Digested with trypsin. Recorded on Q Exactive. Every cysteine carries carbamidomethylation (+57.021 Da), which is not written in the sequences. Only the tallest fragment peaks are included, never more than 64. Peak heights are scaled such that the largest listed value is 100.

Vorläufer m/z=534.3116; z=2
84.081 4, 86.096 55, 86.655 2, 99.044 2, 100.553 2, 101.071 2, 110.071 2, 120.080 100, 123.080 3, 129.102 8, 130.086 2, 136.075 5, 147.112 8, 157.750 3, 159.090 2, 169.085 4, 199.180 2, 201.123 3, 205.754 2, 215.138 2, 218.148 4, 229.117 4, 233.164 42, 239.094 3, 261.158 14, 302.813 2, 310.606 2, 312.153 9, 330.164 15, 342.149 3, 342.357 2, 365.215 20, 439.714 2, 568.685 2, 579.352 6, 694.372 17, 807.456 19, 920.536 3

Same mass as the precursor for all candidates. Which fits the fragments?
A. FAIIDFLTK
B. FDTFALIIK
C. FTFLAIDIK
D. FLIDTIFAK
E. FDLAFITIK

The answer is D, FLIDTIFAK. The b and y ions that match come to 2 for A, 2 for B, 2 for C, 8 for D and 2 for E.

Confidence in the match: 0.99
Ions assigned: imm. F at 120.080; imm. L/I at 86.096; a2 at 233.164; y3 at 365.215; y7 at 807.456; y6 at 694.372; internal-IDT at 330.164; b2 at 261.158; internal-IDT-H2O at 312.153; y1 at 147.112; y1-H2O at 129.102; y5 at 579.352; y2 at 218.148; internal-ID at 229.117; imm. K-NH3 at 84.081; y8 at 920.536; y2-NH3 at 201.123; y1-NH3 at 130.086; internal-TI at 215.138